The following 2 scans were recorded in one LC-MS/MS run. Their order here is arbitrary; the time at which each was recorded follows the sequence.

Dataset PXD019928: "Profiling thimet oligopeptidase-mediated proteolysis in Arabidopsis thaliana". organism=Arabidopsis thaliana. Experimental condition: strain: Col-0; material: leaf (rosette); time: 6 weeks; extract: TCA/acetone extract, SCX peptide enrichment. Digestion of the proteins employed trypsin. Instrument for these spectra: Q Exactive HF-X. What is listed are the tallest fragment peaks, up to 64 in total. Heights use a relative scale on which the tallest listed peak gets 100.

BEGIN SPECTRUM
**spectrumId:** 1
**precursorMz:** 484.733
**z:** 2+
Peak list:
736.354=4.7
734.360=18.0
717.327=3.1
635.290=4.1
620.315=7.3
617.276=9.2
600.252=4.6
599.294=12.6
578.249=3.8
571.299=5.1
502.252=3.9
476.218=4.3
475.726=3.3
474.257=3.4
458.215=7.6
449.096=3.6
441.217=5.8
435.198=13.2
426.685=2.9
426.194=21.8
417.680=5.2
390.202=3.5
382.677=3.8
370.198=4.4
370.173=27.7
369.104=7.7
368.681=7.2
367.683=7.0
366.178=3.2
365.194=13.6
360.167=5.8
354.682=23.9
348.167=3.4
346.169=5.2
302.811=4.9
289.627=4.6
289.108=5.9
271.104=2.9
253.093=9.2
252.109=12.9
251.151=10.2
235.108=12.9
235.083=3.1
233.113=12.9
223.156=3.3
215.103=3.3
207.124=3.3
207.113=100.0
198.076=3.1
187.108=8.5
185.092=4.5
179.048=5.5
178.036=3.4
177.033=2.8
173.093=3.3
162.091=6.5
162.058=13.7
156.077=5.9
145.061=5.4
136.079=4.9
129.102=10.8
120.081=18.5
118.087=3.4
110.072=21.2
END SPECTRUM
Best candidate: SFNHLHDV, 98%
What each peak is: [(110.07, "imm(H)"), (118.09, "y1"), (120.08, "imm(F)"), (207.11, "a2"), (215.10, "y2-18"), (223.16, "HL-28 internal"), (233.11, "y2"), (235.11, "b2"), (251.15, "HL internal"), (252.11, "NH internal"), (253.09, "HD internal"), (360.17, "b6-17^2+"), (365.19, "NHL internal"), (366.18, "LHD internal"), (367.68, "y6^2+"), (368.68, "b6^2+"), (370.17, "y3"), (417.68, "b7-17^2+"), (426.19, "b7^2+"), (441.22, "y7^2+"), (475.73, "precursor-18^2+"), (476.22, "precursor-17^2+"), (502.25, "NHLH internal"), (571.30, "a5"), (599.29, "b5"), (620.32, "y5"), (717.33, "y6-17"), (734.36, "y6"), (736.35, "b6")]
tR = 48.9 min

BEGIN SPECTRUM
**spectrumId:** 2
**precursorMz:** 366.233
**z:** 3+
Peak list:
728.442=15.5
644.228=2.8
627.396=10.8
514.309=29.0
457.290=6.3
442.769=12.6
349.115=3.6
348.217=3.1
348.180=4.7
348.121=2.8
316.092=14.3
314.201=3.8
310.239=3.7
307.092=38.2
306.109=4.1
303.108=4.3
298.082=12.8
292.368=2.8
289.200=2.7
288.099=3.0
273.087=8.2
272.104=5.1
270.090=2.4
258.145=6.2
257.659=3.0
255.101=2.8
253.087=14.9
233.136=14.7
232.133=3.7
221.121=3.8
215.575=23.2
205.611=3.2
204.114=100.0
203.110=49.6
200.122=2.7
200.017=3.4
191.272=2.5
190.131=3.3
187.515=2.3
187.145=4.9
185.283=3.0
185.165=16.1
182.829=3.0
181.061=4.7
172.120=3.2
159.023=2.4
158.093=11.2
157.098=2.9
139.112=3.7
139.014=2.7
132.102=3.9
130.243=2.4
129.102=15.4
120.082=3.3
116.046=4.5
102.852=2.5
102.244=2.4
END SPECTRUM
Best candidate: LVGVTLGPKGR, 99%
What each peak is: [(158.09, "y1-17"), (185.17, "a2"), (257.66, "y5^2+"), (258.15, "GVT internal"), (314.20, "y6^2+"), (442.77, "y9^2+"), (457.29, "y4"), (514.31, "y5"), (627.40, "y6"), (728.44, "y7")]
tR = 55.9 min